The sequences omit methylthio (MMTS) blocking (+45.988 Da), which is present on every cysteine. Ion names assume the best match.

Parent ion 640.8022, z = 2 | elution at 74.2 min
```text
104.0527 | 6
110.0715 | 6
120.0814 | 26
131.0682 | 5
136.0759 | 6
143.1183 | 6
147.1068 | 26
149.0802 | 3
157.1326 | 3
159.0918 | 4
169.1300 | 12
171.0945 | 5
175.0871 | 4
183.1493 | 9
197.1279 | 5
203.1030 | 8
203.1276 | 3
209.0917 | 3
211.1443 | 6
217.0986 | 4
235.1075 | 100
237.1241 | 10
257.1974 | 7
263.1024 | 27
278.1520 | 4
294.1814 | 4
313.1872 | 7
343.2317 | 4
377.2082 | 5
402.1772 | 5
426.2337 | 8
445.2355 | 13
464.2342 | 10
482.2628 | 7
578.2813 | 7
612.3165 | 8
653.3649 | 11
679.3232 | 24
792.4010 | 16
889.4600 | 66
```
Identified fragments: y2 +MK = 278.1520, y3 +W = 464.2342, y4 +N = 578.2813, y5 +T = 679.3232, y6 +L = 792.4010, y7 +P = 889.4600, y7++ = 445.2355, b2 +DF = 263.1024, a2 = 235.1075, PL-CO internal = 183.1493, PL internal = 211.1443, TNW internal = 402.1772, PLTN internal = 426.2337, PLTNW internal = 612.3165, immonium M = 104.0527, immonium F = 120.0814, immonium W = 159.0918
First choice: DFEPLTNWMK
Chance of being right: 99%
Runners-up: n/a
Mods: none
Formula: C59H85N13O17S
Calculated monoisotopic mass: 1279.5907 Da
Precursor mass error: -0.7 ppm
Intensity explained: 69%
Bond coverage: 7 of 9
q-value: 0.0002
From protein: Endoplasmin (EOD39_2125, A0A444U453)
Measured neutral mass: 1279.590 Da

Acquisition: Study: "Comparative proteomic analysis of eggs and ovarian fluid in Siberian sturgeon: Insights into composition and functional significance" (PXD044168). Organism of origin: Acipenser baerii. Egg proteins extracted in urea/CHAPS lysis buffer; FASP digestion with TCEP/MMTS and trypsin; Evosep One 88 min gradient on C18 AQ column; Orbitrap Exploris 480 data-dependent acquisition, top 40, HCD NCE 30%. Digested with trypsin. Recorded on Orbitrap Exploris 480.